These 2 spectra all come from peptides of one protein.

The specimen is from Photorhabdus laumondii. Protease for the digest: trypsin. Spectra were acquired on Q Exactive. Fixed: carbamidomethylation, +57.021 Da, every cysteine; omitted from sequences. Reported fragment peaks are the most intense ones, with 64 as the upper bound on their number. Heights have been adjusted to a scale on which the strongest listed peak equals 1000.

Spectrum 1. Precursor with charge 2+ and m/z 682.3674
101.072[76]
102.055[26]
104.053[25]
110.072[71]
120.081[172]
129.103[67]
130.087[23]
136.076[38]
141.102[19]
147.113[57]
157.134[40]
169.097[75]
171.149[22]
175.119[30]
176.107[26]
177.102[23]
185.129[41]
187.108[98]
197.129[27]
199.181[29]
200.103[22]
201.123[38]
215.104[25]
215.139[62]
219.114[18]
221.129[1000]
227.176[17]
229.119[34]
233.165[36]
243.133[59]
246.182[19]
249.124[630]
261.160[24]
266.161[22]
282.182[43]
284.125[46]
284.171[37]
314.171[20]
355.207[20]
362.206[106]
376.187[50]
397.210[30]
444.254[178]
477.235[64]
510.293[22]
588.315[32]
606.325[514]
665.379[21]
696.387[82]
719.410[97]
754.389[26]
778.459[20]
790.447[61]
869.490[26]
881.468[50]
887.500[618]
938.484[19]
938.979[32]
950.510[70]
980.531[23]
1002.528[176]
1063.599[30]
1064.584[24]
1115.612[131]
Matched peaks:
221.129 → a2
249.124 → b2
887.500 → y9
606.325 → y6
444.254 → y9²⁺
1002.528 → b9
120.081 → imm. F
1115.612 → y11
362.206 → b3
719.410 → y7
169.097 → int PA
129.103 → y1-H2O
477.235 → b4
790.447 → y8
147.113 → y1
376.187 → int FLD
284.125 → int DPA
282.182 → int PAL
185.129 → int AL
157.134 → int AL-CO
201.123 → int LD-CO
233.165 → int FL-CO
229.119 → int LD
588.315 → y6-H2O
397.210 → int LDPA
869.490 → y9-H2O
261.160 → int FL
130.087 → y1-NH3
141.102 → int PA-CO
Possible identities:
1) TFLDPALPFGGTK, probability 0.99

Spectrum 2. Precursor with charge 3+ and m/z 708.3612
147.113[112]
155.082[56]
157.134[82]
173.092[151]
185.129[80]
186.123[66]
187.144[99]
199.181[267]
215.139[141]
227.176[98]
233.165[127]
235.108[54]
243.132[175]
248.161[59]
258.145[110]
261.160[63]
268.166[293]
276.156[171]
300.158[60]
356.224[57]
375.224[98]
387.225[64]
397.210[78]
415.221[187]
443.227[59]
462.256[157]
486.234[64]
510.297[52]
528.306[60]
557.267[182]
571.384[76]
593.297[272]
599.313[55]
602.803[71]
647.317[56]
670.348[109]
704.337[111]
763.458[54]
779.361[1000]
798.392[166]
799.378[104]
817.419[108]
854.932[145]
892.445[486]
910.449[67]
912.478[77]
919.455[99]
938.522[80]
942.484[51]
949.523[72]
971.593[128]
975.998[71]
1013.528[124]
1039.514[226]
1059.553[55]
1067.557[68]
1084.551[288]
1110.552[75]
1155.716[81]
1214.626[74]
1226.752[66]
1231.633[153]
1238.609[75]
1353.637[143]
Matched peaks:
779.361 → y7
892.445 → y8
268.166 → b3-H2O
593.297 → y5
1039.514 → y9
415.221 → b4
243.132 → int LE
276.156 → y2
798.392 → y16²⁺
462.256 → y4
1231.633 → b13
173.092 → b2
854.932 → y17²⁺
1353.637 → y13
215.139 → int TL
233.165 → int FL-CO
1013.528 → b11
147.113 → y1
258.145 → y2-H2O
919.455 → y18²⁺
187.144 → int TL-CO
375.224 → y3
157.134 → int LA-CO
185.129 → int LA
397.210 → b4-H2O
1238.609 → y12
1110.552 → y10
975.998 → y19²⁺
910.449 → y18-H2O²⁺
186.123 → int GK
387.225 → a4
261.160 → int FL
528.306 → b5
300.158 → int ELG
356.224 → int LEL
155.082 → b2-H2O
510.297 → b5-H2O
942.484 → b10
Possible identities:
1) ATLELGGKN[Deamidated]GAAFLADMSVEK, probability 0.98

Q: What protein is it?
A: Aldehyde dehydrogenase family protein (GPY51_15610, A0A6L9JTV6).

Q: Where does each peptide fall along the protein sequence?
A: ATLELGGKNGAAFLADMSVEK (267-287), TFLDPALPFGGTK (459-471).

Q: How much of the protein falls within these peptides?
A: 34 of 497 residues, which is 7%.